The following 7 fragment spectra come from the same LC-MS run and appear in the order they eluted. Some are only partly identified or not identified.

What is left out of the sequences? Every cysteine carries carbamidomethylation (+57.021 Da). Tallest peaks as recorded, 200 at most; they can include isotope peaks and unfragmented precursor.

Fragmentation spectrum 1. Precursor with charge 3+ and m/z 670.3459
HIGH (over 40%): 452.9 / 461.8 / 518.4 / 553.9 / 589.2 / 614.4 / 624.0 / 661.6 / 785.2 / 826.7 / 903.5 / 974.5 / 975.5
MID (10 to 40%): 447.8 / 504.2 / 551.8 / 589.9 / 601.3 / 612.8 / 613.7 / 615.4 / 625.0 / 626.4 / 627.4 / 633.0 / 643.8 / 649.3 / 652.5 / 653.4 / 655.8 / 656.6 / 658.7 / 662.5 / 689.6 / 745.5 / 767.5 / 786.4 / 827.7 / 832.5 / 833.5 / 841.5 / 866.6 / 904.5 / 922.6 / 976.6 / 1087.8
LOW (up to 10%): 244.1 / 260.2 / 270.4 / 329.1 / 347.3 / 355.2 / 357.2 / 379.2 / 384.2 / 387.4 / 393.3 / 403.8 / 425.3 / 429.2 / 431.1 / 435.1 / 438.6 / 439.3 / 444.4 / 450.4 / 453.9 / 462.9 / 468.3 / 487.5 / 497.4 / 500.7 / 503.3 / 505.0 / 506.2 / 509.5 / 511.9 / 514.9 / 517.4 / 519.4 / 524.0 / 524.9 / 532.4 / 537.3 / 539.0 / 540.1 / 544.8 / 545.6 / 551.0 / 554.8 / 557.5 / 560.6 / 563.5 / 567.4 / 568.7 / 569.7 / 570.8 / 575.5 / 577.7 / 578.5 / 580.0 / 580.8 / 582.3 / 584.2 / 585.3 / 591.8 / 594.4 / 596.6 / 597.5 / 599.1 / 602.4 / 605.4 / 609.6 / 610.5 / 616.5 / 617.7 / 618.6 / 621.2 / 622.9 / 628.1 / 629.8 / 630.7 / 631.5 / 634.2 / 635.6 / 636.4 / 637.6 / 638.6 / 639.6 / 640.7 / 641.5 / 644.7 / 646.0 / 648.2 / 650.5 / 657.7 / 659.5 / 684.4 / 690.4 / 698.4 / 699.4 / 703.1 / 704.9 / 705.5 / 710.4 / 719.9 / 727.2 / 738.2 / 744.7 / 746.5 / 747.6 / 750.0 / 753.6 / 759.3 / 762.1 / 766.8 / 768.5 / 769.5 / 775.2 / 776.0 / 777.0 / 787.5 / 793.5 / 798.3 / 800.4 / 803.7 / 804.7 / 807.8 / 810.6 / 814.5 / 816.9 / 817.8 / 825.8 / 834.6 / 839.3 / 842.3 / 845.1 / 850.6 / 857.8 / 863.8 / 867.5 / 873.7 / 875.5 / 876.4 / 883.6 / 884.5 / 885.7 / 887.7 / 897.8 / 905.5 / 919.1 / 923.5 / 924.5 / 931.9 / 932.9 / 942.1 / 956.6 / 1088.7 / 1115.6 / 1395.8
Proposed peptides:
1) (+43.01)-ADRTNPSHIAASMPGTVIK: more likely than not, 70%
Explained peaks:
ion	m/z
b8(2+)	461.8
y10	974.5
b10(2+)	553.9
b9(2+)	518.4
b12-H2O(2+)	624.0
y9	903.5
b11(2+)	589.2
y6	614.4
b7	785.2
y10 iso1	975.5
y8	832.5
b12(2+)	633.0
y11	1087.8
y9 iso1	904.5
b8	922.6
y12(2+)	612.8
y6 iso1	615.4
b7 iso1	786.4
y7	745.5
y8 iso1	833.5
b5	601.3
b17-H2O(2+)	866.6
y17(3+)	594.4
y11 iso1	1088.7
b8 iso1	923.5
y7 iso1	746.5
b5 iso1	602.4
y2	260.2

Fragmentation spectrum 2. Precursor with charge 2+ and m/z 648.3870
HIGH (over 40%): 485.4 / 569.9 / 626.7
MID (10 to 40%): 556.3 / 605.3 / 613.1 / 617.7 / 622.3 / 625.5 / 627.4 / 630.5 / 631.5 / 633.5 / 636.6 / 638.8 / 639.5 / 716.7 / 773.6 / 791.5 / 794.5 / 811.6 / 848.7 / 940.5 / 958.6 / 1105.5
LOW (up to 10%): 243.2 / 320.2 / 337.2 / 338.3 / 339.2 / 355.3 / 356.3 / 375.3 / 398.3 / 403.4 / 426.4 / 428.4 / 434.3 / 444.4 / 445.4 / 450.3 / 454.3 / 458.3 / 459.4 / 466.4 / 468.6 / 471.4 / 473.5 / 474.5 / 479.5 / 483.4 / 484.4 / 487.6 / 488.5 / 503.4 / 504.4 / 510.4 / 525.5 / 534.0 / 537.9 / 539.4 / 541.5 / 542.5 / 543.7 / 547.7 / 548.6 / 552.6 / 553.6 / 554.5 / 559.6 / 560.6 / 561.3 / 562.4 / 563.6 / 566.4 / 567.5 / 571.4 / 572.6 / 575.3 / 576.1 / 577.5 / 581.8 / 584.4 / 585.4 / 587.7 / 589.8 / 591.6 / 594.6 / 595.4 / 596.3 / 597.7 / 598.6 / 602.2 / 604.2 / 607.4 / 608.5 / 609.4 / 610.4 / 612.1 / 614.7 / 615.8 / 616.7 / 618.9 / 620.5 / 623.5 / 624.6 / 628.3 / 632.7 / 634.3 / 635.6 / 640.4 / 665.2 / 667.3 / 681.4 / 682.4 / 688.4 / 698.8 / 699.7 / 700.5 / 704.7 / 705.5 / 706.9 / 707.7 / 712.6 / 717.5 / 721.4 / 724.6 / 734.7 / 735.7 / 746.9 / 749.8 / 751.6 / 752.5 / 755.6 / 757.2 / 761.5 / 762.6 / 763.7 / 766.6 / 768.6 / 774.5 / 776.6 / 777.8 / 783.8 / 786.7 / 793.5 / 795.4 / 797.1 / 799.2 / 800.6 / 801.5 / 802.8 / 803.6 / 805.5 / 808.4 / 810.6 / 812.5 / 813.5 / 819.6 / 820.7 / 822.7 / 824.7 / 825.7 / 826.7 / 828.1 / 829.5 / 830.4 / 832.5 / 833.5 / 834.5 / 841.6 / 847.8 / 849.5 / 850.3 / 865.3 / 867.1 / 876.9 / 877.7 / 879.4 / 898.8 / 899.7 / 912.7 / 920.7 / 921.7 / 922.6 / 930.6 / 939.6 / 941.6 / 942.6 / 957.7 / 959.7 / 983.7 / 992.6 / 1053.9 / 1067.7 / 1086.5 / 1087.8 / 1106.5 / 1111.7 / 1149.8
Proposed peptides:
1) IAK(+43.01)DLNIPIQK: more likely than not, 80%
2) (+43.01)-IAKDLNIPIQK: less likely, 10%
Explained peaks for the first candidate:
ion	m/z
y4	485.4
prec-H2O(2+)	639.5
b7	811.6
y8	940.5
b7-NH3	794.5
y9(2+) or a5	556.3
y5	598.6
y6	712.6
y7	825.7
b7 iso1	812.5
b5	584.4
y8 iso1	941.6
b3	356.3
y7 iso1	826.7
b10	1149.8
b5 iso1	585.4
b7-NH3 iso1	795.4

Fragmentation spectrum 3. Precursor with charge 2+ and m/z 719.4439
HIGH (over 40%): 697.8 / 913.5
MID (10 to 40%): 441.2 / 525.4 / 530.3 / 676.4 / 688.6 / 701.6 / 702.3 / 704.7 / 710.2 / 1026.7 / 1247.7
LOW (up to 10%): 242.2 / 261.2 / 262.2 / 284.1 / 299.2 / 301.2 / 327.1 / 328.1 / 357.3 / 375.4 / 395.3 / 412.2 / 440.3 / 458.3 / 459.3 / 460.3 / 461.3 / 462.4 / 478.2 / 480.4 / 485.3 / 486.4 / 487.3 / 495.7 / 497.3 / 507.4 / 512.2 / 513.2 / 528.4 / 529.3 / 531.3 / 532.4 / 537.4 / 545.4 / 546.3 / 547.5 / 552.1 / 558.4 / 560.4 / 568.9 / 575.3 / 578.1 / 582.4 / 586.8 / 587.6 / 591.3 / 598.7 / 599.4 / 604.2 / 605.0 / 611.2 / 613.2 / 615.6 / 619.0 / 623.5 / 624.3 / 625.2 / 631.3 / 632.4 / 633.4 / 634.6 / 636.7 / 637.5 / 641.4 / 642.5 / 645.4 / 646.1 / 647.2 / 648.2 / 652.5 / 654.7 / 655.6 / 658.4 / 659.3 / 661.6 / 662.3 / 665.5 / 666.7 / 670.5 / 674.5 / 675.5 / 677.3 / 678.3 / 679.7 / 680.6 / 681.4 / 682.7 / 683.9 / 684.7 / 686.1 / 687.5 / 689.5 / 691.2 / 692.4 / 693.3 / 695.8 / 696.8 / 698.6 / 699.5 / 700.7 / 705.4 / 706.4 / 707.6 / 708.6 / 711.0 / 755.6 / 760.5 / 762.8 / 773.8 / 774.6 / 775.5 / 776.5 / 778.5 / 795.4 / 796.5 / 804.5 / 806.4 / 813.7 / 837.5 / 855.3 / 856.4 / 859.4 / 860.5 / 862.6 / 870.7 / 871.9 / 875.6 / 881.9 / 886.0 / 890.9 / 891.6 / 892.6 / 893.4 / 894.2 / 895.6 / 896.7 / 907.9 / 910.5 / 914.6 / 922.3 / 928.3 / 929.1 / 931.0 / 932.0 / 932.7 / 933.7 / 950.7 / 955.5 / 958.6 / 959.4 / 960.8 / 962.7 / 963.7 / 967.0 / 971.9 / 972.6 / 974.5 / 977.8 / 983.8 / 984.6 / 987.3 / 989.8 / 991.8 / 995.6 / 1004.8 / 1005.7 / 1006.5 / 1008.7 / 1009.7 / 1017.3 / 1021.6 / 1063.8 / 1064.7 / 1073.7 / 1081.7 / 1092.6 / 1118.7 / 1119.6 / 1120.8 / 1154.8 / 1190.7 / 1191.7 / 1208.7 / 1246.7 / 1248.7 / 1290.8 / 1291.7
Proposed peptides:
1) IGLQIGTLNK(+43.01)PIK: highly likely, 85%
Explained peaks:
ion	m/z
y8	913.5
prec-H2O(2+)	710.2
y9	1026.7
b5	525.4
y5	642.5
b4	412.2
y6	755.6
y3	357.3
b12	1291.7
b10	1081.7
b4-NH3	395.3
y8 iso1	914.6
y4	528.4
b5-H2O	507.4
b6	582.4

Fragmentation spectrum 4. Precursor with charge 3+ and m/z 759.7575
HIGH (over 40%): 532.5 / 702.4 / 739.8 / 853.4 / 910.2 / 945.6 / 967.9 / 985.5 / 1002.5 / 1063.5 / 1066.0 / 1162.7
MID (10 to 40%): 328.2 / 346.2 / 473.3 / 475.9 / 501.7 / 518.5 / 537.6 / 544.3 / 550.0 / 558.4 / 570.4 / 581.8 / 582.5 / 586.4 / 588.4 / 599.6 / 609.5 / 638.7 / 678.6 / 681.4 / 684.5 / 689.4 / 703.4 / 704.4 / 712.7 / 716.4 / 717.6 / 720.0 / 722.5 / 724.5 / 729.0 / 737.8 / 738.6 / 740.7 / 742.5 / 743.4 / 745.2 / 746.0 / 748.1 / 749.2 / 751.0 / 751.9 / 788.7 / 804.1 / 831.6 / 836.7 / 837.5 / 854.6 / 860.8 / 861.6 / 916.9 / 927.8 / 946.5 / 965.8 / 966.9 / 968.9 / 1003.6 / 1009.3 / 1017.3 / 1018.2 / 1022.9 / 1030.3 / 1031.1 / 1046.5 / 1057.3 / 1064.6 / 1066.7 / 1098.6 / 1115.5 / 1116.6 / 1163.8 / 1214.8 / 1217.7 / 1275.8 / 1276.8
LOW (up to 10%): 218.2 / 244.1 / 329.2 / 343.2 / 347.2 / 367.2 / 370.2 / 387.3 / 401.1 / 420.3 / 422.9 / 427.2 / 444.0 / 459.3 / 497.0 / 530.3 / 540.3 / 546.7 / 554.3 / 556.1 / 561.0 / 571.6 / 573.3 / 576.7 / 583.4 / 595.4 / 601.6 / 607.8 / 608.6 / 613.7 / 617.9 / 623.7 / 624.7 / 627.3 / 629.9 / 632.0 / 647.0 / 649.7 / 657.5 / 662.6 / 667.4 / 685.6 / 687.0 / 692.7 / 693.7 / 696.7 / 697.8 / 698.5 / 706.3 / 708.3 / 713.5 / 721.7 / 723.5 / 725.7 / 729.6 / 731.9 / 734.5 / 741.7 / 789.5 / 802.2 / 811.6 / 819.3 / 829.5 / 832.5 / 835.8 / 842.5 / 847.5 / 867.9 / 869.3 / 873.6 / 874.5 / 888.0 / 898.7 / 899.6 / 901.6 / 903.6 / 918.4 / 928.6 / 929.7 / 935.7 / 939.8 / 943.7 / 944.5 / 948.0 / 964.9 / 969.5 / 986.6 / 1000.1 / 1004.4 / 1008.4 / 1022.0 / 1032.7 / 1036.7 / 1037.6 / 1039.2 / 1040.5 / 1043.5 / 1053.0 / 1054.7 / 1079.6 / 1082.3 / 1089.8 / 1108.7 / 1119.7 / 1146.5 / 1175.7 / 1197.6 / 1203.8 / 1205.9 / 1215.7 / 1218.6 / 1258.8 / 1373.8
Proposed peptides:
1) (+43.01)-LAGNKVLNPIVIGNENEIQAK: about even, 50%
2) LAGNK(+43.01)VLNPIVIGNENEIQAK: about even, 40%
Explained peaks for the first candidate:
ion	m/z
y9	1002.5
b11	1162.7
b10(2+)	532.5
y8	945.6
b10	1063.5
b20(2+)	1066.0
b8	853.4
y6	702.4
b17(2+)	910.2
b12	1275.8
b11(2+)	581.8
y9 iso1	1003.6
b15(2+)	788.7
y10(2+)	558.4
b11 iso1	1163.8
y8 iso1	946.5
b9(2+)	475.9
y10	1115.5
b18(2+)	966.9
b10 iso1	1064.6
b12(2+)	638.7
y3	346.2
y6 iso1	703.4
y11	1214.8
y7	831.6
b8 iso1	854.6
y10 iso1	1116.6
b12 iso1	1276.8
y5-H2O	570.4
y5	588.4
y3-H2O	328.2
y11(2+)	607.8
y4	459.3
y11 iso1	1215.7
y2	218.2
y7 iso1	832.5

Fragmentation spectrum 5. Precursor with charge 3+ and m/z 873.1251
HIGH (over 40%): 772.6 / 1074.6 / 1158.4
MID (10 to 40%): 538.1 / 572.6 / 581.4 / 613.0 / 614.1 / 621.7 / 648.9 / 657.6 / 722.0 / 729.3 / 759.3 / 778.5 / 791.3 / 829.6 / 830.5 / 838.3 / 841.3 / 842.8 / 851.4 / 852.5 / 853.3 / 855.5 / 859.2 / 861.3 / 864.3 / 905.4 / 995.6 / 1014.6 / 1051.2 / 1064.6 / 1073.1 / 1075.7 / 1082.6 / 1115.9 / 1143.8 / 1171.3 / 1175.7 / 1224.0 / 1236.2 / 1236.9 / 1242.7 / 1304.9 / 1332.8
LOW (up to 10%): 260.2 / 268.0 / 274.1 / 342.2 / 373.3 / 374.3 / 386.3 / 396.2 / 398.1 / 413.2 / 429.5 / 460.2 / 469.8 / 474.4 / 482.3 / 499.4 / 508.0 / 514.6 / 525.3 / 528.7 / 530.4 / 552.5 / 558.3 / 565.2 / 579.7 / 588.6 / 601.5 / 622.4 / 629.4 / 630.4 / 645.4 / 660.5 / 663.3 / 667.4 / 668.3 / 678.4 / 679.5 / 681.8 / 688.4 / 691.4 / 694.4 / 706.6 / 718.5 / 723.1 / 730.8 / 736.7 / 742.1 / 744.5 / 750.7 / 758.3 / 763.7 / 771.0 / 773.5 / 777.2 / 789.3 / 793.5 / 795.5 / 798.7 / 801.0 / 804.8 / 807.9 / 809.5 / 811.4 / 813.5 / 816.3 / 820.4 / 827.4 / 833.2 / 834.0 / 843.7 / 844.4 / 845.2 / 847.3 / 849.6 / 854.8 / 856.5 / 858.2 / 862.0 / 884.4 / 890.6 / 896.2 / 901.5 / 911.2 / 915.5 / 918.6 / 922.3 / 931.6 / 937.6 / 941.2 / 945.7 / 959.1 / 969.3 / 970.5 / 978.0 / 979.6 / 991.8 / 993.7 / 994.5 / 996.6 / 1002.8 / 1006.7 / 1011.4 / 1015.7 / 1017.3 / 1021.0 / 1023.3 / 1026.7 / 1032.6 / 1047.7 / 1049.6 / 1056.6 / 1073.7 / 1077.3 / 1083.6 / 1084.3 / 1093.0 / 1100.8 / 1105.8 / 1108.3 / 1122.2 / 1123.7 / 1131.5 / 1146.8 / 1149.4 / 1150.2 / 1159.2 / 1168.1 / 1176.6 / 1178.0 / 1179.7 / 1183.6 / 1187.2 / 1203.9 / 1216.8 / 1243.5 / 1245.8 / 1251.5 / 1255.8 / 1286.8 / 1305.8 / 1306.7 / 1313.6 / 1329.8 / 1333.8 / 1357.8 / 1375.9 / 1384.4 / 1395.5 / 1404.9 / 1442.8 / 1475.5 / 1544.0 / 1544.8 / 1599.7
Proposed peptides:
1) (+43.01)-IKTLNACGIEVAETPSVMGETLIK: about even, 45%
2) IK(+43.01)TLNACGIEVAETPSVMGETLIK: less likely, 5%
Explained peaks for the first candidate:
ion	m/z
y10	1074.6
b14(2+)	772.6
y22-H2O(2+)	1158.4
b16-H2O(2+)	855.5
y7	791.3
y10 iso1	1075.7
b23(2+)	1236.2
b13(2+)	722.0
y11	1175.7
b10	1143.8
y16(2+)	859.2
b9	1014.6
b10(2+)	572.6
b12(2+)	657.6
y12	1304.9
b11	1242.7
y10(2+)	538.1
y20-H2O(2+)	1051.2
b22(2+)	1179.7
b13	1442.8
b18(2+)	979.6
y12 iso1	1305.8
b14	1544.0
y4	474.4
y11 iso1	1176.6
y2	260.2
b12	1313.6
b9 iso1	1015.7
y3	373.3
b7	844.4
y6	660.5
b3	386.3
b8	901.5
b14 iso1	1544.8
b4	499.4
y8	890.6

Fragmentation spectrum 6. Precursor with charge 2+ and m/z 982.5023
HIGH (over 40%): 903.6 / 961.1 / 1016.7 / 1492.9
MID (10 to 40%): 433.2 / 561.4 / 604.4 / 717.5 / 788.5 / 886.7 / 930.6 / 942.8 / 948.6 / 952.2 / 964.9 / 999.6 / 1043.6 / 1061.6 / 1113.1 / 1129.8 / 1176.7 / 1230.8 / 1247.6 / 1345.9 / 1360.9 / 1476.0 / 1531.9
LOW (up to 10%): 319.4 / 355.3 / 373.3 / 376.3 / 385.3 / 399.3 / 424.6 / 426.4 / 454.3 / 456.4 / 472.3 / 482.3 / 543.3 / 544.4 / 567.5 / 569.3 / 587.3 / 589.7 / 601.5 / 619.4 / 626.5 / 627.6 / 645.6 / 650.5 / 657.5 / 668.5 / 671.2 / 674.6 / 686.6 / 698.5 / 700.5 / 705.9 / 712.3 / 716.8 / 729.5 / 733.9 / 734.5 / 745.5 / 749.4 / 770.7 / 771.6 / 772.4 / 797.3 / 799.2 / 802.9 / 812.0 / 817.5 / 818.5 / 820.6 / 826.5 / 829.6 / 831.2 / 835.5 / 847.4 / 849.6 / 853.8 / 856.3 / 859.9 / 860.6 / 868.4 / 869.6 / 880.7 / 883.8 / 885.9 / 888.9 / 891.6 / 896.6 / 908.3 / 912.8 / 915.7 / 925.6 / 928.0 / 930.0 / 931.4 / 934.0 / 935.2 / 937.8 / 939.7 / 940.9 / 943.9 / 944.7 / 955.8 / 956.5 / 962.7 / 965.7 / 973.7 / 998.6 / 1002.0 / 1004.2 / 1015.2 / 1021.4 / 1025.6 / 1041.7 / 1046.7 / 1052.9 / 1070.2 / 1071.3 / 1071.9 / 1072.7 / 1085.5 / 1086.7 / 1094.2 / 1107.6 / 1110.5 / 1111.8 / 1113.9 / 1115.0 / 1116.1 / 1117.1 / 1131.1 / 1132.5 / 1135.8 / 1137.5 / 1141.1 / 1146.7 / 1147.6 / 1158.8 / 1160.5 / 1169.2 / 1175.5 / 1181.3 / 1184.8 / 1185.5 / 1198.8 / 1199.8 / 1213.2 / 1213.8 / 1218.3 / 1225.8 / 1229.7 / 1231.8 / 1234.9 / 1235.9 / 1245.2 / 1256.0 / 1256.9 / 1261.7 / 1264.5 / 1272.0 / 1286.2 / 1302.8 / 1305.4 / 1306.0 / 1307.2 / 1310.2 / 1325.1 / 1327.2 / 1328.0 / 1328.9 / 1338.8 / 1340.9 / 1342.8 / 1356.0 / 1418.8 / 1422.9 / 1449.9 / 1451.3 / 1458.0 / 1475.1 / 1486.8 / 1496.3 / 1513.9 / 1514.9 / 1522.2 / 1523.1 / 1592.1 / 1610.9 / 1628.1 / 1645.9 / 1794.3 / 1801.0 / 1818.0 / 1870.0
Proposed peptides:
1) AVDSVFDTILDALK(+43.01)NGDK: highly likely, 90%
Explained peaks:
ion	m/z
y8	903.6
y13	1492.9
y9	1016.7
y7	788.5
y10	1129.8
b9	948.6
y5	604.4
b10	1061.6
y12	1345.9
b14	1531.9
y9-NH3	999.6
y6	717.5
b13	1360.9
b9-H2O	930.6
y4	433.2
b11	1176.7
y11	1230.8
b12	1247.6
b10-H2O	1043.6
b13-H2O	1342.8
y7-NH3	771.6
b12-H2O	1229.7
b8	835.5
b7	734.5
b5-H2O	454.3
b8-H2O	817.5
y6-NH3	700.5
b15	1645.9
y9-H2O	998.6
b14-NH3	1514.9
b4	373.3
b17	1818.0
b6	619.4
b14-H2O	1513.9
b4-H2O	355.3
y3	319.4
b6-H2O	601.5
y7-NH3 iso1	772.4
b17-NH3	1801.0
b5	472.3
y11 iso1	1231.8
b8-H2O iso1	818.5

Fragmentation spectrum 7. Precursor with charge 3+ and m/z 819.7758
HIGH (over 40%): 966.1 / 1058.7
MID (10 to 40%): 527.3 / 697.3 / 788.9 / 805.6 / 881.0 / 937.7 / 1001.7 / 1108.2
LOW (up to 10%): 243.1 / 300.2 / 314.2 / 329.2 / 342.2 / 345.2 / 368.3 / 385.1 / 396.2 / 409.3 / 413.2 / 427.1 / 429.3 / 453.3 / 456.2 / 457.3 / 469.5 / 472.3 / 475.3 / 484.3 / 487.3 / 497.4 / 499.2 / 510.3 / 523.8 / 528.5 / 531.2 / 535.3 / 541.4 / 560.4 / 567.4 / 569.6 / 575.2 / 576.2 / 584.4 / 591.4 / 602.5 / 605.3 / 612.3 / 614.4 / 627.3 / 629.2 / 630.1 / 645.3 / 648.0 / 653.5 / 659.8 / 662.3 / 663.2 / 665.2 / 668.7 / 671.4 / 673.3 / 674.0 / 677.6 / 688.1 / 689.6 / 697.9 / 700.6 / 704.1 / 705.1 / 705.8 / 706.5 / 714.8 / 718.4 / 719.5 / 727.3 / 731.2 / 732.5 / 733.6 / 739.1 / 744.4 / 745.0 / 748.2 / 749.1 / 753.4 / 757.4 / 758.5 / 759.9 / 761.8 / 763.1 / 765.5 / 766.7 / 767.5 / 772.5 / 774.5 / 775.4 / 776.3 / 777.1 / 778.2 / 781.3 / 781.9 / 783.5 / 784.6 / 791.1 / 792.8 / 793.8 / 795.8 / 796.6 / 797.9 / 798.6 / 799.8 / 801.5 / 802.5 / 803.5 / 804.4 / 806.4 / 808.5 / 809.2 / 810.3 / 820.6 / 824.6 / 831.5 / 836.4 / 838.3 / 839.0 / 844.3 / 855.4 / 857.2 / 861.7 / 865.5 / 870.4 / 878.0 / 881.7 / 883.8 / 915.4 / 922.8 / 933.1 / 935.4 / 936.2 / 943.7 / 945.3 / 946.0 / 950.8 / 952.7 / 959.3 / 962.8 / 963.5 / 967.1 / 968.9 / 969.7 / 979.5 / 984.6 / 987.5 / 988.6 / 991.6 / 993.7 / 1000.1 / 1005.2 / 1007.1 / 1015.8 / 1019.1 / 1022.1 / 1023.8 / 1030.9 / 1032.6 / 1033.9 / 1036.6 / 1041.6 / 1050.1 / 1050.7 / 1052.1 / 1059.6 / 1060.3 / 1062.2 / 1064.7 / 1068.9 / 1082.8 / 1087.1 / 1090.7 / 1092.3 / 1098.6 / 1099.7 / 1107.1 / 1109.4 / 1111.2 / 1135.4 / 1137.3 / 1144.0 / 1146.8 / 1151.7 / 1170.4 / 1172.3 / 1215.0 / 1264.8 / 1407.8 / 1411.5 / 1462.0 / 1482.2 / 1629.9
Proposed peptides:
1) (+43.01)-AGAVNAGLLAAQILSAFDEDLARK: highly likely, 85%
Explained peaks:
ion	m/z
y20(2+)	1058.7
y18(2+)	966.1
y21(2+)	1108.2
y16(2+)	881.0
y19(2+)	1001.7
b6	527.3
y17(2+)	937.7
b8	697.3
y14(2+)	788.9
b7 or y5-H2O	584.4
y23(2+)	1172.3
y13(2+)	753.4
b4	342.2
b3	243.1
y15(2+)	824.6
y9	1064.7
b9	810.3
b6 iso1	528.5

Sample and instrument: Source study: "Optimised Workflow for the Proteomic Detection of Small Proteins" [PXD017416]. The biological source of the sample is Bacillus subtilis subsp. subtilis str. 168. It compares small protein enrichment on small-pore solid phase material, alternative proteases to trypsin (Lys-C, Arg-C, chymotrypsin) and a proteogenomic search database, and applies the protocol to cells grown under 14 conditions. Sample details: strain: 168 trp+; material: cells; extract: Lys-C digest; method: LTQ Orbitrap Elite, CID. Cleaved with trypsin. Fragmentation was done with CID. Fragment tolerance: 0.5 m/z.